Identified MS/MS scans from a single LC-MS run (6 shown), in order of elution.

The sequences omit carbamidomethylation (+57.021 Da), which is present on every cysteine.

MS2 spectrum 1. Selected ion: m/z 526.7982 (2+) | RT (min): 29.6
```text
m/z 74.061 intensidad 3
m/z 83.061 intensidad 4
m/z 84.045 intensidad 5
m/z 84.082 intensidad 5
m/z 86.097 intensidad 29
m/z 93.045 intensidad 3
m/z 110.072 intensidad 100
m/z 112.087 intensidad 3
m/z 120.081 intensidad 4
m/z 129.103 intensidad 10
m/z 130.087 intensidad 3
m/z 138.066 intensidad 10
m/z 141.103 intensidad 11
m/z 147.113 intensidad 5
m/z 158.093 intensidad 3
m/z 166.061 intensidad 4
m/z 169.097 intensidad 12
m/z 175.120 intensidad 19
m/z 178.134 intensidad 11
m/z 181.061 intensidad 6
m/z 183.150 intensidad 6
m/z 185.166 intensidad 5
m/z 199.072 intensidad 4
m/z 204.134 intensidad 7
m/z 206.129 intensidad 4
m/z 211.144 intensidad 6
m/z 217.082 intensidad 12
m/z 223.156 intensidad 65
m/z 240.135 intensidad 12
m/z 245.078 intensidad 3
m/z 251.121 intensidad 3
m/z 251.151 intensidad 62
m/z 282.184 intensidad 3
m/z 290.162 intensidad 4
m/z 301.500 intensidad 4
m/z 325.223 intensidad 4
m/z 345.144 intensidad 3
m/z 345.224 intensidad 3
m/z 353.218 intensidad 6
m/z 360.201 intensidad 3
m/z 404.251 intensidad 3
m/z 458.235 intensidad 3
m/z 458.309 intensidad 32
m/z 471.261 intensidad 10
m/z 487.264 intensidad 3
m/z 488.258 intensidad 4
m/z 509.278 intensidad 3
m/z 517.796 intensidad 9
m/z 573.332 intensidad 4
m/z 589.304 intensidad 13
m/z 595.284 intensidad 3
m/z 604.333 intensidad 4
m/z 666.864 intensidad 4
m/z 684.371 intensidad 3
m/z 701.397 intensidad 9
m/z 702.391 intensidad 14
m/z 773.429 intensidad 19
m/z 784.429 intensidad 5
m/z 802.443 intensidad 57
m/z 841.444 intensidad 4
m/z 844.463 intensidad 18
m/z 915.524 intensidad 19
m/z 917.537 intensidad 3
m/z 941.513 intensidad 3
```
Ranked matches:
#1 HLTQDLGIR	99%
Explained intensity: 60%; Order not fixed by the main ion series: G7-I8
Annotation:
74.061,Imm-T
84.045,Imm-Q-NH3
86.097,Imm-L/I
110.072,Imm-H
112.087,Imm-R-NH3
158.093,y1-NH3
175.120,y1
223.156,a2
251.151,b2
345.224,y3
458.309,y4
517.796,parent-H2O 2+
573.332,y5
595.284,b5
684.371,y6-NH3
701.397,y6
784.429,y7-H2O
802.443,y7
915.524,y8

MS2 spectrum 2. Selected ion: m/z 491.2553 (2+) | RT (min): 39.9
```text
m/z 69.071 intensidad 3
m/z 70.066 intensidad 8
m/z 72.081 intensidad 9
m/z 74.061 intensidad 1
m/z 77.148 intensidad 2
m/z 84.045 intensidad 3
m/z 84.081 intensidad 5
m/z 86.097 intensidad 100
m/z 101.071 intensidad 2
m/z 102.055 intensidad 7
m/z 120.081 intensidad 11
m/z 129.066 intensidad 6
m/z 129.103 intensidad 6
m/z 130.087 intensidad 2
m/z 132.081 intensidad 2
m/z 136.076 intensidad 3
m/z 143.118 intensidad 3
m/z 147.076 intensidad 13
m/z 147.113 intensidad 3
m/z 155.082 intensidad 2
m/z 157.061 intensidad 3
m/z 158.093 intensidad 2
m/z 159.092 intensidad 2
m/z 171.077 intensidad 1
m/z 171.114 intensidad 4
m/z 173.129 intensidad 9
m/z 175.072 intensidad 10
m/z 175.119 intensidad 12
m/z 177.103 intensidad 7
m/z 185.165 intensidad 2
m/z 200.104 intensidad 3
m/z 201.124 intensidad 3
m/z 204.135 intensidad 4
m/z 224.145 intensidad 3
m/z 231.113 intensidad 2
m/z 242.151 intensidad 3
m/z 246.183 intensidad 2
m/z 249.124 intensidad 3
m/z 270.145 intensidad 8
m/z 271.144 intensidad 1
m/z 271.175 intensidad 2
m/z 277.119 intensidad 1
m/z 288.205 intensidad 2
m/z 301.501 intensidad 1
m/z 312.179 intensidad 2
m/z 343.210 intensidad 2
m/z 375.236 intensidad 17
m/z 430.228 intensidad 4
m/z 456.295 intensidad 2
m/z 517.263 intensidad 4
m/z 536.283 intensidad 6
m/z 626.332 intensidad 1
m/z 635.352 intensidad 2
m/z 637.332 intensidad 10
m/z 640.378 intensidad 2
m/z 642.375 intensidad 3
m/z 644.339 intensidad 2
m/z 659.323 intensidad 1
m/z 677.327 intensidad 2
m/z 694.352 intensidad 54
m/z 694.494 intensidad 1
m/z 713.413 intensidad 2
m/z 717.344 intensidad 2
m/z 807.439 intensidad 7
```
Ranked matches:
#1 SSIGFDSLR	99%
Explained intensity: 67%; Order not fixed by the main ion series: F5-D6
Annotation:
86.097,Imm-L/I
120.081,Imm-F
143.118,IG-CO internal
147.076,a2
157.061,b2-H2O
158.093,y1-NH3
171.114,IG internal
173.129,SI-CO internal
175.072,b2
175.119,y1
201.124,SI internal
270.145,b3-H2O
271.175,y2-NH3
288.205,y2
375.236,y3
637.332,y5
677.327,y6-NH3
694.352,y6
807.439,y7

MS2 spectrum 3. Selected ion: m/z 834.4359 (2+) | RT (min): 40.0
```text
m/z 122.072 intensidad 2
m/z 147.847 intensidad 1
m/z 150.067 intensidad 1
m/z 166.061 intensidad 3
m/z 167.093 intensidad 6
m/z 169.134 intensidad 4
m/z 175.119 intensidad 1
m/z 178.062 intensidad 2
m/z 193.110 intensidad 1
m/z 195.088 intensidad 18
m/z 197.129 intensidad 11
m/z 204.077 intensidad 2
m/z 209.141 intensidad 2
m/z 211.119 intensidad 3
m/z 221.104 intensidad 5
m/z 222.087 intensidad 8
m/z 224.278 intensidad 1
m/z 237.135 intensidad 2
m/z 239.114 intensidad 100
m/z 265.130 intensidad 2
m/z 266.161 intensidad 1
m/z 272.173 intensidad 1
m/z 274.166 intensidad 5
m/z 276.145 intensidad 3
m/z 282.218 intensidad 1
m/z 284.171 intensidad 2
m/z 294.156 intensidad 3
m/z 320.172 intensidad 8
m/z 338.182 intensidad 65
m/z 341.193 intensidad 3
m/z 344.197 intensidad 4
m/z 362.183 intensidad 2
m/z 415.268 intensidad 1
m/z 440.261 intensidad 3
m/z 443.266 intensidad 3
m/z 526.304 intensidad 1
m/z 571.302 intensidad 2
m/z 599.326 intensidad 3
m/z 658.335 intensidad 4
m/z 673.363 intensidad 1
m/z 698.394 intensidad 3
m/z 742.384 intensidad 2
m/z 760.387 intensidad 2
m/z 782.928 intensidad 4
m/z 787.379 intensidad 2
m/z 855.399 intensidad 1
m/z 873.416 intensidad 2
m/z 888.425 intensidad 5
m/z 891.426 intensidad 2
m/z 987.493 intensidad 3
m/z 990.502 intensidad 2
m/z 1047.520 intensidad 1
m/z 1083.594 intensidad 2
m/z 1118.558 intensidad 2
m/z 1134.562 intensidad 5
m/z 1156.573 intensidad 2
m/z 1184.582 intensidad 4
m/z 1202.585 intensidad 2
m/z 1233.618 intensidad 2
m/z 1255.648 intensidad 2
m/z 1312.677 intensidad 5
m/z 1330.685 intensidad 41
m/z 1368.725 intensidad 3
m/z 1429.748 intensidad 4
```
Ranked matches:
#1 THVPVFVTESMVGHK	99%
Explained intensity: 79%; From protein: Small ribosomal subunit protein uS19 (rpsS, A0ABY6IAB1); Taxon: Streptomyces peucetius; Order not fixed by the main ion series: T1-H2, P4-V5, H14-K15
Annotation:
167.093,GH-CO internal
169.134,VP-CO internal
195.088,GH internal
197.129,VP internal
209.141,HV-CO internal
211.119,a2
221.104,b2-H2O
237.135,HV internal
239.114,b2
266.161,y2-H2O
284.171,y2
294.156,VGH internal
320.172,b3-H2O
338.182,b3
341.193,y3
344.197,PVF internal
440.261,y4
443.266,VPVF internal
571.302,y5
658.335,y6
787.379,y7
888.425,y8
987.493,y9
1134.562,y10
1312.677,y12-H2O
1330.685,y12
1429.748,y13

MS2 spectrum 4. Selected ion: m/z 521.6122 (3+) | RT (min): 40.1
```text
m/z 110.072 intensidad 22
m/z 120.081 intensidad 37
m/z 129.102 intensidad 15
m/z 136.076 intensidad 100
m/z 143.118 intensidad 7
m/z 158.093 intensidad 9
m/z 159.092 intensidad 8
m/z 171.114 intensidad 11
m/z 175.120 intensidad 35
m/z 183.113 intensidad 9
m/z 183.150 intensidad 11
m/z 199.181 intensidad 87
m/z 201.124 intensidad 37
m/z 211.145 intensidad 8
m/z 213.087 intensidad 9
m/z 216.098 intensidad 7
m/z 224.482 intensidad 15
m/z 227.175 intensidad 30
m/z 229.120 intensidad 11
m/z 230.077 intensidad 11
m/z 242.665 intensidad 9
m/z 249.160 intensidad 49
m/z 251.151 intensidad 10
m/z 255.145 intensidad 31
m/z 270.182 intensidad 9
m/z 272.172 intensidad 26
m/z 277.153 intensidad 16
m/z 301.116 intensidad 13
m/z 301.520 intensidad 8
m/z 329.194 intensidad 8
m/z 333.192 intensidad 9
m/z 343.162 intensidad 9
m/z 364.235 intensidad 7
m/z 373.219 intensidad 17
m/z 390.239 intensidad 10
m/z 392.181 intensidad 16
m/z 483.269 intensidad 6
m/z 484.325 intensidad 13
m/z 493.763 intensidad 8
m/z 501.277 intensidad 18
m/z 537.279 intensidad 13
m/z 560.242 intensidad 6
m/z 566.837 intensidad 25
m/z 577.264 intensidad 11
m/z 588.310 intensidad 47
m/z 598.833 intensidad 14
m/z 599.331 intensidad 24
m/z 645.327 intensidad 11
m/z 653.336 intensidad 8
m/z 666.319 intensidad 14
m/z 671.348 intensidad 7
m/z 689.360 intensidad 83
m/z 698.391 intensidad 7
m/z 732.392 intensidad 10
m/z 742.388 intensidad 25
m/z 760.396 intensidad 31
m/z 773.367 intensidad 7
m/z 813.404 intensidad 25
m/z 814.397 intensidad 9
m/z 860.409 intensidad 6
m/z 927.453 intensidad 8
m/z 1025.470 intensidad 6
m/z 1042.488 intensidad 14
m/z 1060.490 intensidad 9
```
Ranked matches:
#1 LIYLDNAATSQTPR	99%
Explained intensity: 65%; Order not fixed by the main ion series: D5-N6
Annotation:
136.076,Imm-Y
158.093,y1-NH3
175.120,y1
199.181,a2
201.124,LD-CO internal
216.098,SQ internal
227.175,b2
229.120,LD internal
230.077,DN internal
249.160,IY-CO internal
255.145,y2-NH3
272.172,y2
277.153,IY internal
301.116,DNA internal
343.162,LDN internal
373.219,y3
390.239,b3
392.181,YLD internal
483.269,y4-H2O
501.277,y4
588.310,y5
671.348,y6-H2O
689.360,y6
732.392,b6
742.388,y7-H2O
760.396,y7
814.397,y8-NH3
1042.488,y10-H2O
1060.490,y10

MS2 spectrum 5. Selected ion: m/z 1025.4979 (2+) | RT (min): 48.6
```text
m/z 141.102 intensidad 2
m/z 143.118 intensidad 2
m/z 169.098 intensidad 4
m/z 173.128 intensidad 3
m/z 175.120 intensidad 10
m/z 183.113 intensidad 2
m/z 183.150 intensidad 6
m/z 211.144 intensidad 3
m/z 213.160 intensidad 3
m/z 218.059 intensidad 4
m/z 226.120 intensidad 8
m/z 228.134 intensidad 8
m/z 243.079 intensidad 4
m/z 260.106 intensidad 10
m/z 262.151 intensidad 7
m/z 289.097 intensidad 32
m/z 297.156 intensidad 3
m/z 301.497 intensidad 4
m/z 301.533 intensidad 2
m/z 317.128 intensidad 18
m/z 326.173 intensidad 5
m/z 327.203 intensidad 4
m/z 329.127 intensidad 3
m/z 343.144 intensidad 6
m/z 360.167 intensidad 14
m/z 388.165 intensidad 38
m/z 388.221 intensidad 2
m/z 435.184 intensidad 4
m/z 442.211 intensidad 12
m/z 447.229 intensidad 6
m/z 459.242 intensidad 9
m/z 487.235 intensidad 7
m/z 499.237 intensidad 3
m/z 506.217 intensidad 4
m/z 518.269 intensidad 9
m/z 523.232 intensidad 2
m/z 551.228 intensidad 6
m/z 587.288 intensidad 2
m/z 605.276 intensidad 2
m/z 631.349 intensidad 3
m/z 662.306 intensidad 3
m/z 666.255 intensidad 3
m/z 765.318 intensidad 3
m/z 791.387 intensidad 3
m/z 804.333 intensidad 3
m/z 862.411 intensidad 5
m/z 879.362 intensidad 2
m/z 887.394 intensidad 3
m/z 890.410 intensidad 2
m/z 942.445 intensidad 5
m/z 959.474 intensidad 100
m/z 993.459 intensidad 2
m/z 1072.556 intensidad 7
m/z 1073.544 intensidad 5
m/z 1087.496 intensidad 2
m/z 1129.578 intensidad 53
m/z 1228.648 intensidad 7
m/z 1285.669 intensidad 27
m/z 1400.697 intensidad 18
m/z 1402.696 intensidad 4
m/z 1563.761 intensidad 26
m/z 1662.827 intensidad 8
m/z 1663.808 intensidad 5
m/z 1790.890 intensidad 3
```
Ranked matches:
#1 VCGAVYDGVGIPACIASGQR	99%
Explained intensity: 80%; From protein: Coproporphyrinogen III oxidase (hemG, A0ABY6IGT2); Taxon: Streptomyces peucetius; Order not fixed by the main ion series: V1-C2, S17-Q19
Annotation:
141.102,PA-CO internal
169.098,PA internal
175.120,y1
183.150,IP-CO internal
211.144,IP internal
218.059,CG internal
228.134,GAV internal
260.106,b2
289.097,CGA internal
317.128,b3
327.203,GVGI internal
329.127,PAC internal
388.165,b4
435.184,VYDG internal
442.211,IPAC internal
447.229,y4
459.242,a5
487.235,b5
518.269,y5
631.349,y6
765.318,b7
791.387,y7
804.333,b8-H2O
862.411,y8
942.445,y9-NH3
959.474,y9
1072.556,y10
1129.578,y11
1228.648,y12
1285.669,y13
1400.697,y14
1563.761,y15
1662.827,y16
1790.890,y18

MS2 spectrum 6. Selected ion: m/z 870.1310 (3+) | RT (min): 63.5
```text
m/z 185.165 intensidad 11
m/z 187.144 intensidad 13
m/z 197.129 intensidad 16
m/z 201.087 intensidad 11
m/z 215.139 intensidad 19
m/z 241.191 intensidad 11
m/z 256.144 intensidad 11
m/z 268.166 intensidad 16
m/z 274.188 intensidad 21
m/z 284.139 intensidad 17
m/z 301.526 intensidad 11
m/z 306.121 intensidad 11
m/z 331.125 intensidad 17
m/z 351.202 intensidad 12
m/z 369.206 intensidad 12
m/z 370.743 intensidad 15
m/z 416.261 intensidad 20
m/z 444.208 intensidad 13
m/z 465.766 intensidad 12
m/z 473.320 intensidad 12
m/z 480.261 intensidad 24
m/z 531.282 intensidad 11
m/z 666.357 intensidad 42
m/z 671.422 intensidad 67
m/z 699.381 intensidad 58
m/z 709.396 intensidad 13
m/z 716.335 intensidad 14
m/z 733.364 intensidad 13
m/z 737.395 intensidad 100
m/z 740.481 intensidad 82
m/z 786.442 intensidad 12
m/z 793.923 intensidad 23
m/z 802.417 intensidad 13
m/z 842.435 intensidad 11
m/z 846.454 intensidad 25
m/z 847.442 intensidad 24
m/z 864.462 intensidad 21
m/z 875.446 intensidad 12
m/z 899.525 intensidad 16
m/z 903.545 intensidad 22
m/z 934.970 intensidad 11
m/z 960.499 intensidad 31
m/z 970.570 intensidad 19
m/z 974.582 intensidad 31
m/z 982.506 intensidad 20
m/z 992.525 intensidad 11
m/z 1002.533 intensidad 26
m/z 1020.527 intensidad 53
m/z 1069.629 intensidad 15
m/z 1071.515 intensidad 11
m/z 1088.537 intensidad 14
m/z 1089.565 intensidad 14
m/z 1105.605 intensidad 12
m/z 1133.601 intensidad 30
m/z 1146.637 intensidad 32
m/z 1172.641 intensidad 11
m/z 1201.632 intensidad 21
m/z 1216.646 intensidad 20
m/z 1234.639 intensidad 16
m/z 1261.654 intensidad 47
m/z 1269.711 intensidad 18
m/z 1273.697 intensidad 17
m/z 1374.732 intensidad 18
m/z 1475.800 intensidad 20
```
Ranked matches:
#1 [Gln->pyro-Glu]-QRVEAVAPWLTIDGDAYPAVIGKR	90%
Explained intensity: 52%; From protein: UPF0182 protein OGH68_24340 (OGH68_24340, A0ABY6II32); Taxon: Streptomyces peucetius; Order not fixed by the main ion series: Q1-V6, P8-W9, G14-D15, P18-V20, I21-R24
Annotation:
187.144,LT-CO internal
197.129,LT-H2O internal
201.087,EA internal
215.139,LT internal
256.144,PW-CO internal
268.166,VAP internal
284.139,PW internal
369.206,b7 2+
370.743,y7 2+
473.320,y4
666.357,b6
709.396,a7
737.395,b7
740.481,y7
864.462,parent-NH3 3+
903.545,y8
934.970,b17 2+
974.582,y9
1002.533,b9-H2O
1020.527,b9
1133.601,b10
1146.637,y11
1216.646,b11-H2O
1234.639,b11
1261.654,y12
1374.732,y13
1475.800,y14

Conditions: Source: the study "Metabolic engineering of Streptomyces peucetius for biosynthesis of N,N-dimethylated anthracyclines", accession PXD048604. Organism(s): Streptomyces peucetius subsp. caesius. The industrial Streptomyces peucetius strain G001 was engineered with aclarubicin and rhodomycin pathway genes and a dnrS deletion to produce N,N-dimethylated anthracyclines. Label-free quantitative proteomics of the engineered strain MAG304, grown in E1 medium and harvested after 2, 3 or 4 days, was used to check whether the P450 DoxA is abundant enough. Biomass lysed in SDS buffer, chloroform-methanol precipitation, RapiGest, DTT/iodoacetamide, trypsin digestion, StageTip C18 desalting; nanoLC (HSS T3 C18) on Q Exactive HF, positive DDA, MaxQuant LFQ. The sample was digested using trypsin. For these measurements the instrument was Q Exactive HF and fragmentation was done by HCD.